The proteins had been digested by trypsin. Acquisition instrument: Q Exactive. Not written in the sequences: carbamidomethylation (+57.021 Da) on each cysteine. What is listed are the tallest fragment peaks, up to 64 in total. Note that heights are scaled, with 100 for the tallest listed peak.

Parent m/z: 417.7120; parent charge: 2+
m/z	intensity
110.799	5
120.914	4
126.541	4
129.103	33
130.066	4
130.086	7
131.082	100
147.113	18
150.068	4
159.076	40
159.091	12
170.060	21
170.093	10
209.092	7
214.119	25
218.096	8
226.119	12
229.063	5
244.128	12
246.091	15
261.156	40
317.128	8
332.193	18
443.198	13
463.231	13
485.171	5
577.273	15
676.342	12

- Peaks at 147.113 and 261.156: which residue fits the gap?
  A difference of 114.043 is observed; it matches asparagine (N), residue mass 114.043.

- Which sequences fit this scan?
  SAVNMANK
Confidence in the match: firm, 99%

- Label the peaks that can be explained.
  129.103 y1-H2O; 130.086 y1-NH3; 131.082 a2; 147.113 y1; 159.076 b2; 214.119 int VN; 218.096 int NM-CO; 244.128 y2-NH3; 246.091 int NM; 261.156 y2; 317.128 int NMA; 332.193 y3; 463.231 y4; 577.273 y5; 676.342 y6

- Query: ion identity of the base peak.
  For m/z 131.082, the assignment is a2: the first 2 residues (SA), charge 1+, minus CO.